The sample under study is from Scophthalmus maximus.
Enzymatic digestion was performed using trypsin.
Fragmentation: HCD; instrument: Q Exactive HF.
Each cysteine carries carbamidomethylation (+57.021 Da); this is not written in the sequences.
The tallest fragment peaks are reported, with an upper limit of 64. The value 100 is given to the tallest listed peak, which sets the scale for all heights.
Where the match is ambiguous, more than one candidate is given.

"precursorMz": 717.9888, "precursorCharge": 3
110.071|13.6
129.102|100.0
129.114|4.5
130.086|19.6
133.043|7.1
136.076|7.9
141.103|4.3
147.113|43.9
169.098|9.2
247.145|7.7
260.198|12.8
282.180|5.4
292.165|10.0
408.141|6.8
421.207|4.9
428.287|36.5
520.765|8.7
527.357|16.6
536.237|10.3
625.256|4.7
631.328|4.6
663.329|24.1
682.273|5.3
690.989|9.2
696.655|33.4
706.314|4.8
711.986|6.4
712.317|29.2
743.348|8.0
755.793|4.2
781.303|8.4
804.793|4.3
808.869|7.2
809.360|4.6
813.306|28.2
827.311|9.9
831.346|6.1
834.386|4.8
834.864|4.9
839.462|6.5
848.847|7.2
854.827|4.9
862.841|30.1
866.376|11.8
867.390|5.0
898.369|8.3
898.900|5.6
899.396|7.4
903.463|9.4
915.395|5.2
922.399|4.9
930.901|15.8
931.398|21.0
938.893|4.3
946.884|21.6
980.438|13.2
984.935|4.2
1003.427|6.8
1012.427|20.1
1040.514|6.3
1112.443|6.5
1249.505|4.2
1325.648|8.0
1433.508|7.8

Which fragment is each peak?
147.113 (y1 +K); 260.198 (y2 +I); 428.287 (y4 +PA); 527.357 (y5 +V); 903.463 (y8 +NM(ox)D); 1040.514 (y9 +H); 520.765 (y9++); 1325.648 (y12 +PST); 663.329 (y12++); 743.348 (y13++ +C); 808.869 (y14++ +M); 866.376 (y15++ +D); 930.901 (y16++ +E); 1012.427 (y17++ +Y); 292.165 (b2 +KY); 421.207 (b3 +E); 536.237 (b4 +D); 827.311 (b6 +MC); 1112.443 (b9 +PST); 1249.505 (b10 +H); 625.256 (b10++); 682.273 (b11++ +N); 755.793 (b12++ +M(ox)); 813.306 (b13++ +D); 862.841 (b14++ +V); 946.884 (b16++ +PA); 1003.427 (b17++ +I); 129.102 (y1-H2O); 130.086 (y1-NH3); 839.462 (y8-CH4SO); 631.328 (y12-CH4SO++); 834.386 (y15-CH4SO++); 898.900 (y16-CH4SO++); 922.399 (y16-NH3++); 980.438 (y17-CH4SO++); 804.793 (b13-NH3++); 696.655 (p-CH4SO+++); 711.986 (p-H2O+++); 712.317 (p-NH3+++); 141.103 (internal PA-CO); 169.098 (internal PA); 282.180 (internal PAI); 408.141 (internal YED); 110.071 (immonium H); 133.043 (immonium C(cam)); 136.076 (immonium Y); 899.396 (y16-CH4SO++ isotope); 931.398 (y16++ isotope)

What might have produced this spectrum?
KYEDMCPSTHNM(ox)DVPAIK
Conf.: very high
Competing matches: n/a

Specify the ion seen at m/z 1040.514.
Identity of m/z 1040.514: y9 - the last 9 residues (HNMDVPAIK), charge 1+.

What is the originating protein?
Translation initiation factor 5A C-terminal domain-containing protein (F2P81_019665, A0A6A4S8N5), residues 124 to 141; number of other genes with the same peptide: 1.

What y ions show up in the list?
y1, y2, y4, y5, y8, y9, y12, y13, y14, y15, y16 and y17.